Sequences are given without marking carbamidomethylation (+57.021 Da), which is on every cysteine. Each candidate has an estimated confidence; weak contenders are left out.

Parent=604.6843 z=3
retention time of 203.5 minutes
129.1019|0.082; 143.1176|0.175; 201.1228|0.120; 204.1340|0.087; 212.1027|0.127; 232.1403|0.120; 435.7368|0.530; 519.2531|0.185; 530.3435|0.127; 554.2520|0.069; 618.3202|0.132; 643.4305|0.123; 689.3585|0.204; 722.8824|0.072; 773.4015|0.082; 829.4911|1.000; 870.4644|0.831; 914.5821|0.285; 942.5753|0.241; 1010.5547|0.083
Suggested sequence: RILFLEGIPNVQDLGK
How sure: fair, 65%
Competing matches: RILFLEGLPNVQDLGK - speculative, 20%
Measured neutral mass: 1811.031 Da
Identified fragments, assuming the first: y1-H2O (129.1019); y2 (204.1340); internal PN (212.1027); y8 2+ (435.7368); b4 (530.3435); internal PNVQD (554.2520); b5 (643.4305); b7 (829.4911); y8 (870.4644); a8 (914.5821); b8 (942.5753)

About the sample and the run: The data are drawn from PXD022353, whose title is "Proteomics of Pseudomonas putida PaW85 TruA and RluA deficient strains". The sample was taken from Pseudomonas putida KT2440. The sample: strain: PaW85 (KT2440 isogenic); material: whole cells; genotype: rluA deletion; medium: M9 glucose + casamino acids; time: mid-log phase. Enzymatic digestion was performed using trypsin. Analysis was carried out on LTQ Orbitrap XL.